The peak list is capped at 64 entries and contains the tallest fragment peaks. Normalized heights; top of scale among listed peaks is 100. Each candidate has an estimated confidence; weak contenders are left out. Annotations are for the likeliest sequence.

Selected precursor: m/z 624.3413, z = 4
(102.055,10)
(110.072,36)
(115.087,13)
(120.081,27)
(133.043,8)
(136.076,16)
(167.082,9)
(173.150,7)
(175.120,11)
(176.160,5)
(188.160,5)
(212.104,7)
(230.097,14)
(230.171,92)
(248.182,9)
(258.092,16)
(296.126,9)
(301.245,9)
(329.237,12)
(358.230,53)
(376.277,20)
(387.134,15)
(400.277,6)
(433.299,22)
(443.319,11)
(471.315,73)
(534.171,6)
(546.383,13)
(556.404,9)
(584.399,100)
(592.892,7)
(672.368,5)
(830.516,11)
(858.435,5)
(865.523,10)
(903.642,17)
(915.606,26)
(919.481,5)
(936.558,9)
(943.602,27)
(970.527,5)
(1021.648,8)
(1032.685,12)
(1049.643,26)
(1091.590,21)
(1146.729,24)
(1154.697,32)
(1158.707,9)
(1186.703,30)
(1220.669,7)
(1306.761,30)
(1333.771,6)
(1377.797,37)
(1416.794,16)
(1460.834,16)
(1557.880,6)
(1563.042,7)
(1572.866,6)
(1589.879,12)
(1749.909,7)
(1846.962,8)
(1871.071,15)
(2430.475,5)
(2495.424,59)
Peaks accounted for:
Imm-E	102.06
Imm-C(cam)	133.04
cleaved tag	230.17
b1	358.23
y1	376.28
internal PC(cam)E	387.13
y2	433.30
a2	443.32
b2	471.32
internal PC(cam)EM(ox)	534.17
y3	546.38
a3	556.40
b3	584.40
y4	903.64
b6	970.53
y5	1032.69
y6	1146.73
y7	1306.76
y8	1377.80
y9-CH4SO	1460.83
y10-CH4SO	1589.88
y11-CH4SO	1749.91
y12-CH4SO	1846.96
Proposed sequence: (tmt)-QLLPC(cam)EM(ox)AC(cam)NEK(tmt)LGK(tmt)
Estimated confidence: 0.99
Also possible: none
Modifications: a TMT 6/10/11-plex tag on the N-terminus, carbamidomethylation on C5, oxidation on M7, carbamidomethylation on C9, a TMT 6/10/11-plex tag on K12 and a TMT 6/10/11-plex tag on K15
Elemental formula: C98[13C]12H187N24[15N]3O31S3
Theoretical neutral mass: 2493.3362 Da
Error: -0.0 ppm
Intensity explained: 51%
Bonds covered: 12 of 14
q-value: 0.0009
Species: Homo sapiens
Neutral mass: 2493.336 Da

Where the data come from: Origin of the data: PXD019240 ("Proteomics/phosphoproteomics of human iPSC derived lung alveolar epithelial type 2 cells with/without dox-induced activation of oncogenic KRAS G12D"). The sample originates from Homo sapiens. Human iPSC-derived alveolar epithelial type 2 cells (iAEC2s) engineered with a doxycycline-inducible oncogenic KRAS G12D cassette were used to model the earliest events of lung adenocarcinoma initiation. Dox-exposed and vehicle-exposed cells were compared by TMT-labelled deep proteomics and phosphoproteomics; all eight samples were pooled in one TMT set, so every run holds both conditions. Experimental condition: strain: iPSC line with NKX2-1 GFP and SFTPC tdTomato reporters; material: iPSC-derived alveolar epithelial type 2 cells; genotype: doxycycline-inducible KRAS G12D in AAVS1; extract: whole proteome; tmt mix: doxycycline vs vehicle. Protease: trypsin. The instrument in this experiment was Q Exactive HF-X. These are deconvoluted peaks, so an ion of higher charge, the precursor included, can appear at its 1+ m/z.